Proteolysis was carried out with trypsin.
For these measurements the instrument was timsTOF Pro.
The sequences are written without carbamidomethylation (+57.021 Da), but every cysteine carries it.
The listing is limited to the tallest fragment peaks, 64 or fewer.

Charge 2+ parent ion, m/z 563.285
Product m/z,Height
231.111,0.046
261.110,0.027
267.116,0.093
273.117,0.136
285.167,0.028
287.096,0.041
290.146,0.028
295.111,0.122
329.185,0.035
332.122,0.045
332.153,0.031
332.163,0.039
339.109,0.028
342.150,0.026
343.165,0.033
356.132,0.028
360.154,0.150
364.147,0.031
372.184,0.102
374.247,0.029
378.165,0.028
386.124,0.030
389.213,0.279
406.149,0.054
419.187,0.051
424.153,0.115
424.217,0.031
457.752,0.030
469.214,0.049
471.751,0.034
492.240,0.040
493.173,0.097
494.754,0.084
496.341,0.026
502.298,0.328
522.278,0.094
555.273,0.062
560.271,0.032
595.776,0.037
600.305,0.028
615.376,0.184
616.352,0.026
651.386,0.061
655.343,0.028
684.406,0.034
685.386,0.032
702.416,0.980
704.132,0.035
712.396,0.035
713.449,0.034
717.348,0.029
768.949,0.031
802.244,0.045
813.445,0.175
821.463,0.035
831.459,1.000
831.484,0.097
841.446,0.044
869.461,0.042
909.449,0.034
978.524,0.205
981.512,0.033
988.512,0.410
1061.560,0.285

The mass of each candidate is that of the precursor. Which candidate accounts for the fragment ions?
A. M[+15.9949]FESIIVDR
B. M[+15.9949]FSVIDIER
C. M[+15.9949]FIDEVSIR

Pick A, M[+15.9949]FESIIVDR.

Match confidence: firm, 99%
Peaks accounted for:
m/z 231.111: b(2)-CH4SO+
m/z 267.116: a(2)+
m/z 273.117: y(2)-NH3+
m/z 290.146: y(2)+
m/z 295.111: b(2)+
m/z 360.154: b(3)-CH4SO+
m/z 372.184: y(3)-NH3+
m/z 389.213: y(3)+
m/z 424.153: b(3)+
m/z 493.173: b(4)-H2O+
m/z 502.298: y(4)+
m/z 560.271: b(5)-CH4SO+
m/z 615.376: y(5)+
m/z 684.406: y(6)-H2O+
m/z 685.386: y(6)-NH3+
m/z 702.416: y(6)+
m/z 813.445: y(7)-H2O+
m/z 831.459: y(7)+
m/z 978.524: y(8)+